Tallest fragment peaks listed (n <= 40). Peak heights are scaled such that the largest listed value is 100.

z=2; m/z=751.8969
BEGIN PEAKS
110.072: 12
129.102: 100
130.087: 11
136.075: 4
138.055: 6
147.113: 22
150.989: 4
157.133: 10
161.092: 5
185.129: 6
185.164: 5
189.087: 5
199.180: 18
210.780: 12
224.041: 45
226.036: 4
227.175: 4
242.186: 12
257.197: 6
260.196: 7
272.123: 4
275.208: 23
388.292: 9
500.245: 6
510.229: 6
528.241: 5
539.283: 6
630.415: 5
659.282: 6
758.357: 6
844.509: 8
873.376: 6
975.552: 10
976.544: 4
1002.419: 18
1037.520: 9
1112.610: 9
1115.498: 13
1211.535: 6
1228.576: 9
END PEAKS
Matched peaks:
  147.113 y1 +K
  275.208 y2 +K
  388.292 y3 +L
  630.415 y5 +EI
  844.509 y7 +VD
  975.552 y8 +M
  1112.610 y9 +H
  189.087 b2 +TS
  528.241 b5 +TTH
  659.282 b6 +M
  758.357 b7 +V
  873.376 b8 +D
  1002.419 b9 +E
  1115.498 b10 +I
  1228.576 b11 +L
  129.102 y1-H2O
  130.087 y1-NH3
  257.197 y2-H2O
  272.123 b3-H2O
  510.229 b5-H2O
  161.092 a2
  500.245 a5
  199.180 int IL-CO
  227.175 int IL
  242.186 int LK
  110.072 immonium H
Best match: TSTTHMVDEILKK
Probability: 99%
Mass error: -1.2 ppm; Intensity explained: 73%; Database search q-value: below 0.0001; Protein: UDP-N-acetylmuramoyl-L-alanyl-D-glutamate--2,6-diaminopimelate ligase (murE, Q03523); Taxon: Bacillus subtilis; Order taken from the database: T1-S2

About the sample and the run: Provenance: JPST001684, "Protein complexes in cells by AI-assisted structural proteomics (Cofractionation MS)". The sample was taken from Bacillus subtilis subsp. subtilis str. 168. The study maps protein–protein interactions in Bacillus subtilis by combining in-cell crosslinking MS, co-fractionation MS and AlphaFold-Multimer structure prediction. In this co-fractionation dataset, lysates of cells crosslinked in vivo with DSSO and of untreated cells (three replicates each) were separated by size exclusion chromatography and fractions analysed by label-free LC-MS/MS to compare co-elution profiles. B. subtilis 168 cells crosslinked in cell with DSSO or untreated, lysed, native size-exclusion co-fractionation, trypsin digestion, C18 cleanup; label-free LC-MS/MS on Q Exactive HF with Ultimate 3000, 90 min gradient; MaxQuant peak lists. Sample conditions: strain: 168. The protein sample was treated with trypsin for digestion.